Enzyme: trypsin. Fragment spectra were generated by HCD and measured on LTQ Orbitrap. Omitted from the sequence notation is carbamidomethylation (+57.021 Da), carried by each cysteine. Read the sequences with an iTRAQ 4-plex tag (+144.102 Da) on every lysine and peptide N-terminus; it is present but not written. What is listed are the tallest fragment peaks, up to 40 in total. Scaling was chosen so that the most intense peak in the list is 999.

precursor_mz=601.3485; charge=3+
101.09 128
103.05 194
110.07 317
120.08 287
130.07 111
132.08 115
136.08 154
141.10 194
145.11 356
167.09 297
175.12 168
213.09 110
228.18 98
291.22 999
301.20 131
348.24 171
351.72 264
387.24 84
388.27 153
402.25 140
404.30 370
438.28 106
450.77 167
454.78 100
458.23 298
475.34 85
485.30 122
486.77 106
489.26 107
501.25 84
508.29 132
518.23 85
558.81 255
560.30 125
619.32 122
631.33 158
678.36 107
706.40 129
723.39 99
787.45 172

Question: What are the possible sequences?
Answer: LCAAAASILGKPADR
Posterior probability: 0.99

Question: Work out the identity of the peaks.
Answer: 145.11 is cleaved tag, 458.23 is y4, 787.45 is y6, 175.12 is y1, 450.77 is y7(2+), 631.33 is b5, 560.30 is b4, 489.26 is b3

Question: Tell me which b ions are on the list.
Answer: b3, b4 and b5.

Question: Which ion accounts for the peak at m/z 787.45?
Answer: mz=787.45; ion=y6; description=the last 6 residues (GKPADR), charge 1+

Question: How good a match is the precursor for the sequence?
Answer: With a calculated m/z of 601.3447, the error comes to +6.3 ppm.